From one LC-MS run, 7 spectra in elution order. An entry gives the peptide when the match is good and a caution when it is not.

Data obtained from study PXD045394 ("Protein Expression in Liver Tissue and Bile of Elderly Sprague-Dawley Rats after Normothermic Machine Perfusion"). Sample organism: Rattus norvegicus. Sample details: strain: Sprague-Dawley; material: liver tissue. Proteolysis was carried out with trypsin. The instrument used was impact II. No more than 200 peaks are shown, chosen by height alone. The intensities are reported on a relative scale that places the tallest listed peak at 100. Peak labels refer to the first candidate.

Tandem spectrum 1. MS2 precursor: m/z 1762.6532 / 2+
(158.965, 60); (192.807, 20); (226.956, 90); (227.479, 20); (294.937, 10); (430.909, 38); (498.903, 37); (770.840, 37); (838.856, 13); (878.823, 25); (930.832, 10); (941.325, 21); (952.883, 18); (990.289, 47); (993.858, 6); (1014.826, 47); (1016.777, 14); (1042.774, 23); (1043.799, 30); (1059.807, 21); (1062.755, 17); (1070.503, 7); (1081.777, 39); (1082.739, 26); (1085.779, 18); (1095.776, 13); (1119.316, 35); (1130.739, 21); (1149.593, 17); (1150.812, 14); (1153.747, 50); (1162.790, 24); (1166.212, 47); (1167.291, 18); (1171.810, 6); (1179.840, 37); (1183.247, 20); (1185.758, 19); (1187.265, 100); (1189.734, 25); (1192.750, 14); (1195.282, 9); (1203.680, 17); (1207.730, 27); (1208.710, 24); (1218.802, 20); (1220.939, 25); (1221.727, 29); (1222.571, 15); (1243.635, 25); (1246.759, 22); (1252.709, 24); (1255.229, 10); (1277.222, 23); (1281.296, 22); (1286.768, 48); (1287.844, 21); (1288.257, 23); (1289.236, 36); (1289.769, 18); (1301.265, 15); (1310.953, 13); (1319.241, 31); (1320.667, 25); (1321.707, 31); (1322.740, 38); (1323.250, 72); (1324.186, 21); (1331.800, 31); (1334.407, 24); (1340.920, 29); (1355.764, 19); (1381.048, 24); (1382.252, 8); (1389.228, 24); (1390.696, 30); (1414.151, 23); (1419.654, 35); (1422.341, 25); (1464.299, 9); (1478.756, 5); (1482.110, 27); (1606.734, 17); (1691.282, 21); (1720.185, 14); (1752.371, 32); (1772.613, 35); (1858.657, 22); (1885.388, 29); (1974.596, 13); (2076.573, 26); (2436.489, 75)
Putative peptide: unidentified
Precursor neutral mass: 3523.292 Da

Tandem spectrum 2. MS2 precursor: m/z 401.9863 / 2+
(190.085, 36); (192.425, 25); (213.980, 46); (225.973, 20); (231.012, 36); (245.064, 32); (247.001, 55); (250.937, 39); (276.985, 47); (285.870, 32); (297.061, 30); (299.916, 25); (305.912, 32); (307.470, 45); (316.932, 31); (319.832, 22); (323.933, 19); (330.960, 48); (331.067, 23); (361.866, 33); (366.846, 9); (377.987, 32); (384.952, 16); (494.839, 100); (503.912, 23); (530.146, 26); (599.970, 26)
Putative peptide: no confident match
Precursor neutral mass: 801.958 Da

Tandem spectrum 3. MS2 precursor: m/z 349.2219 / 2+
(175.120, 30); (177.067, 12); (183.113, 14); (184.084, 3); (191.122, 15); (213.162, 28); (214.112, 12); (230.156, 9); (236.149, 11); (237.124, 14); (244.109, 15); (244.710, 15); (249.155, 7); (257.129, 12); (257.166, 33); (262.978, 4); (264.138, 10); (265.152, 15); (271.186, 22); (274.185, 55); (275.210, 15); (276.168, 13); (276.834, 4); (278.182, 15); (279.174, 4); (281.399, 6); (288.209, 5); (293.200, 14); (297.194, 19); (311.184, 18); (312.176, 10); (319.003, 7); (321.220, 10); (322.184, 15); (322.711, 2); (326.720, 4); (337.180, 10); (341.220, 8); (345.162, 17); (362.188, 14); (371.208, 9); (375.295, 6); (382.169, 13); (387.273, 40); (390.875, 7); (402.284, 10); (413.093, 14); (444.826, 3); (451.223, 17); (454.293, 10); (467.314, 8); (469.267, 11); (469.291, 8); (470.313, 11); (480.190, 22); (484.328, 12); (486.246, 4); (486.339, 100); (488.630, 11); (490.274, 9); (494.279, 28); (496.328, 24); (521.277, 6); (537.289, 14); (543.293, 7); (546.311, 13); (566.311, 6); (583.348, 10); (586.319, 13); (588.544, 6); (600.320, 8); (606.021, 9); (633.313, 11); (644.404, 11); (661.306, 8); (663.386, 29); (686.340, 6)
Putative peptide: unassigned
Precursor neutral mass: 696.429 Da

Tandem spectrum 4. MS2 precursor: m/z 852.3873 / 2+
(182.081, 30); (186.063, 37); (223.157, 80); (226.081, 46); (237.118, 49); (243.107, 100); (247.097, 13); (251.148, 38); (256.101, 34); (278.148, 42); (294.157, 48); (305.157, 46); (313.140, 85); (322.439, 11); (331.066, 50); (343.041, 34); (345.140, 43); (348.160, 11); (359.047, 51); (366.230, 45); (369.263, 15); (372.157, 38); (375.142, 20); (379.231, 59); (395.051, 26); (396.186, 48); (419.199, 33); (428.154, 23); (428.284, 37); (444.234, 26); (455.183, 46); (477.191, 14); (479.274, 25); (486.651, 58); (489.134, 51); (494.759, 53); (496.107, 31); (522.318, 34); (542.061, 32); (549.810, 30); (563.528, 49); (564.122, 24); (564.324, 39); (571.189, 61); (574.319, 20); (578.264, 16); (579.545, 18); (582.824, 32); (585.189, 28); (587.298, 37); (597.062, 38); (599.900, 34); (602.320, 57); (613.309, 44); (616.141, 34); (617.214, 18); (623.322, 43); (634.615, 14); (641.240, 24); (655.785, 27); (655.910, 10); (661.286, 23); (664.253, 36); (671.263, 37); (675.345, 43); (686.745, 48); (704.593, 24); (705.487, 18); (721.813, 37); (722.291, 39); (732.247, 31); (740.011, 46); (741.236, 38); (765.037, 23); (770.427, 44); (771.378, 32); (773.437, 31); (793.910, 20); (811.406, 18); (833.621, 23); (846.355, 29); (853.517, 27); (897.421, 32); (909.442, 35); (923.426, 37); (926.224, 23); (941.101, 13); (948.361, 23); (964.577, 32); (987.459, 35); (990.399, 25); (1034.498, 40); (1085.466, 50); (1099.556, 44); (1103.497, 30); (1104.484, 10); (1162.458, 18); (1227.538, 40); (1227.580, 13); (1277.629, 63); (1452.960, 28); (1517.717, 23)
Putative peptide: none found
Precursor neutral mass: 1702.760 Da

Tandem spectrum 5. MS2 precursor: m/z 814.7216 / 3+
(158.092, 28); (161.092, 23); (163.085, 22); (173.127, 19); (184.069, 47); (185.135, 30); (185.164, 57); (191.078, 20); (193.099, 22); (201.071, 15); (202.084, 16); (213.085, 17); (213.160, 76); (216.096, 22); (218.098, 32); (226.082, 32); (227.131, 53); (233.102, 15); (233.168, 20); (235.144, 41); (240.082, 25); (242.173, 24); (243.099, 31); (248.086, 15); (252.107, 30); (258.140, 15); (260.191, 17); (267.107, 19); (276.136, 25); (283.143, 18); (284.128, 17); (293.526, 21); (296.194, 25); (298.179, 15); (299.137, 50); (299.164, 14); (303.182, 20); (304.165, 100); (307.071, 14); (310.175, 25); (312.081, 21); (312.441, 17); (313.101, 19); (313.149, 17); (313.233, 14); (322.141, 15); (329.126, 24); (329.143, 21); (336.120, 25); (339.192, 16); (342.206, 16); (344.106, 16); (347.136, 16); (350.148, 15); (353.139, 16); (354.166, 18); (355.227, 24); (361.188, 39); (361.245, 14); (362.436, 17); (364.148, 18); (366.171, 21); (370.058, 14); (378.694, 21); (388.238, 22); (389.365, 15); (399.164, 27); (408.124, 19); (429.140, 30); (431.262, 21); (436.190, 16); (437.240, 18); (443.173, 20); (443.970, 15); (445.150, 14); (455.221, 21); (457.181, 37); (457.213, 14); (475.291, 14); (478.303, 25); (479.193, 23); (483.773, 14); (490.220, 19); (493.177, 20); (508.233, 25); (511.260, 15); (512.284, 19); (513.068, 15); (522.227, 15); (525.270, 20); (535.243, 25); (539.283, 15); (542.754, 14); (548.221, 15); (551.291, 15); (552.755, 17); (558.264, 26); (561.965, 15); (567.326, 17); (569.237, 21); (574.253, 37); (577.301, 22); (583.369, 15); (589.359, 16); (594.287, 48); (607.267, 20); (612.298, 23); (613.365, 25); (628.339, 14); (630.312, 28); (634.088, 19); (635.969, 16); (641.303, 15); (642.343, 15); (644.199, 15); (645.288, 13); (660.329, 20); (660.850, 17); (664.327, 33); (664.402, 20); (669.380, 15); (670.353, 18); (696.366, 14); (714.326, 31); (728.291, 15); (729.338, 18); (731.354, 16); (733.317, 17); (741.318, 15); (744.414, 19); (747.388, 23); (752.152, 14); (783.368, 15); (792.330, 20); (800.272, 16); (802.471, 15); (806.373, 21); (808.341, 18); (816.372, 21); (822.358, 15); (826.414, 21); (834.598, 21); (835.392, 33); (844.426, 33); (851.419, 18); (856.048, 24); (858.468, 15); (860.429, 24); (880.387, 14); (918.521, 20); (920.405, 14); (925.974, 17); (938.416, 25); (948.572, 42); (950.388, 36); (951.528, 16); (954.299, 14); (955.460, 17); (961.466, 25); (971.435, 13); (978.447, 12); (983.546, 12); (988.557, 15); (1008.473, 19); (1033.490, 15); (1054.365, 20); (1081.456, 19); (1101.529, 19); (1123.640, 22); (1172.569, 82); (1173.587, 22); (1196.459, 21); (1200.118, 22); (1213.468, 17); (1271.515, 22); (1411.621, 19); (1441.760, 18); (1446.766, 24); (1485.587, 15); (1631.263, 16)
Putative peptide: no reliable match
Precursor neutral mass: 2441.143 Da

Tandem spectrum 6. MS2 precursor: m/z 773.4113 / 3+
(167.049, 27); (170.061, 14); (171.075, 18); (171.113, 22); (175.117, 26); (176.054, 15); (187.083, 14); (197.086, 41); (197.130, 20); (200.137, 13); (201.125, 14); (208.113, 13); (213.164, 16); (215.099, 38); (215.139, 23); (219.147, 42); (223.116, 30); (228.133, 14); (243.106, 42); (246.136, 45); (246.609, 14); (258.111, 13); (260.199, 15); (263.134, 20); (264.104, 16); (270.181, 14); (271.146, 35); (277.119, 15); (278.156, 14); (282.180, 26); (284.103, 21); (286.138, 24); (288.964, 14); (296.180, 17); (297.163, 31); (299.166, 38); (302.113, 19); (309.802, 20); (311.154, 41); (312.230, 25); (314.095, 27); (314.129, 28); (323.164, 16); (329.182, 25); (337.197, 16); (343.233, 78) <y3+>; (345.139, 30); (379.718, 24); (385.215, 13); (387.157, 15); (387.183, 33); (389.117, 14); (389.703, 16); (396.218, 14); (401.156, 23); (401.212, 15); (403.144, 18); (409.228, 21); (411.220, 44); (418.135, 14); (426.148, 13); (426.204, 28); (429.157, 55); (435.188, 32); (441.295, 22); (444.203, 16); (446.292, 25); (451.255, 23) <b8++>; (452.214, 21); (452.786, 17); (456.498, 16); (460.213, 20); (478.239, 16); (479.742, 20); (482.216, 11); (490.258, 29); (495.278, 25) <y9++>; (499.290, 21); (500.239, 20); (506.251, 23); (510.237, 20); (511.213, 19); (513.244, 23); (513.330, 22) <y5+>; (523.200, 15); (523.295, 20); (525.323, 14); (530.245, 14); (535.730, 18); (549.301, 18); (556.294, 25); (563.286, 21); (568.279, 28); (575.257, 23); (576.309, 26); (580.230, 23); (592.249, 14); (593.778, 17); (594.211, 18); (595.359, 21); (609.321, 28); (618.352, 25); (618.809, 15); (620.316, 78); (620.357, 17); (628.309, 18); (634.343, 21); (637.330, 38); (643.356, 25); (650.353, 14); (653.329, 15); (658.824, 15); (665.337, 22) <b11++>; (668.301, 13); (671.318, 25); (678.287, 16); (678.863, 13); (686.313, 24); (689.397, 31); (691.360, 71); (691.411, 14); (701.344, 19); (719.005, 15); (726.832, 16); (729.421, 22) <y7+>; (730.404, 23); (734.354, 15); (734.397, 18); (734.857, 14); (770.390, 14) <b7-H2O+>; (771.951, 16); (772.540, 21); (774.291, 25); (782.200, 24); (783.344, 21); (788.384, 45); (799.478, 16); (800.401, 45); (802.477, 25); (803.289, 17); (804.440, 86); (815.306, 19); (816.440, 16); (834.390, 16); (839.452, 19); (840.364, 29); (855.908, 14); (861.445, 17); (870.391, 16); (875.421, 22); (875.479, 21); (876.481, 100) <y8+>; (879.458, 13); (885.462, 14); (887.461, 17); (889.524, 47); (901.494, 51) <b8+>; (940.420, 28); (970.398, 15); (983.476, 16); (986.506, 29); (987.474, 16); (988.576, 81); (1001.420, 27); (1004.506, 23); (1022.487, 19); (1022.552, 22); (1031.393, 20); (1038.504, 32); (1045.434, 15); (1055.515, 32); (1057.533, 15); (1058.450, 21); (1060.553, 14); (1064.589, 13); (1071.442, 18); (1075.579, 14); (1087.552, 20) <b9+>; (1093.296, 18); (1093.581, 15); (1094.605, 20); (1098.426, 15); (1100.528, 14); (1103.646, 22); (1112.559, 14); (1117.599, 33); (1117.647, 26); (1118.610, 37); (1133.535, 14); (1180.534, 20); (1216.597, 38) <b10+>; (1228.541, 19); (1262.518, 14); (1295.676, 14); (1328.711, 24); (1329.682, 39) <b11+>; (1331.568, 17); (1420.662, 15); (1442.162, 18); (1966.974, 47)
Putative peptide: YQGRPVSLWELLFSEAVPVK, 55%
Precursor neutral mass: 2317.212 Da

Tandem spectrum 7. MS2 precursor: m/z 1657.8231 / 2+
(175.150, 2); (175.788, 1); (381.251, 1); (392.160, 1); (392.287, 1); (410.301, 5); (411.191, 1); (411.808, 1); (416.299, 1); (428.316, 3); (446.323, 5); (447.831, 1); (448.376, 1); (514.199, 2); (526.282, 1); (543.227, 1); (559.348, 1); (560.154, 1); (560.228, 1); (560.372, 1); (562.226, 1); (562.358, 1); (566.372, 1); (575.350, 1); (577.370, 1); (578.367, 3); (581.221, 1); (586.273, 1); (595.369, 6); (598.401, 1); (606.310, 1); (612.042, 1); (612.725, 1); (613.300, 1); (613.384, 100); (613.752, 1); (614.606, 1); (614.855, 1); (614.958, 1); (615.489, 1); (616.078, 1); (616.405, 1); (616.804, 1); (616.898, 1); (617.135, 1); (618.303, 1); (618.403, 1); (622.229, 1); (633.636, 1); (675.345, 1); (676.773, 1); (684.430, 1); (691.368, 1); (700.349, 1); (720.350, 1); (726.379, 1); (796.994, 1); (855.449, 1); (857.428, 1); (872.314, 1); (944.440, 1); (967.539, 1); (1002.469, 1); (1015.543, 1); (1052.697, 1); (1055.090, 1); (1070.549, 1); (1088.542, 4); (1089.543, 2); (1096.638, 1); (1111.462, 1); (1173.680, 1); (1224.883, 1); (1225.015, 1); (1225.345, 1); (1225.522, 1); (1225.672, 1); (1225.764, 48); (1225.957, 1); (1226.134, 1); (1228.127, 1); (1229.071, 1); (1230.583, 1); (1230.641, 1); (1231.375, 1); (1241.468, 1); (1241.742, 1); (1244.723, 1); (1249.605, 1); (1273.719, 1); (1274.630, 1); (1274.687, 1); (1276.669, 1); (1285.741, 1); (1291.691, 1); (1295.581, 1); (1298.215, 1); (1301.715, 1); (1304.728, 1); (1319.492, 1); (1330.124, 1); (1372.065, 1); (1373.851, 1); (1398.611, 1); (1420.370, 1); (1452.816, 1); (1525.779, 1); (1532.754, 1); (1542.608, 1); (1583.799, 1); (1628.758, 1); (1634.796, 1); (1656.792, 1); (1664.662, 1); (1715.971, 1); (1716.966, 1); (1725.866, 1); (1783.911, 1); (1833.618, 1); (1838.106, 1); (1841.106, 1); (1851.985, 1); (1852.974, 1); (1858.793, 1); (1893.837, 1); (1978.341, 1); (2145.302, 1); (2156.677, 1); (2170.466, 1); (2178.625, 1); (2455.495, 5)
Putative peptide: none found
Precursor neutral mass: 3313.632 Da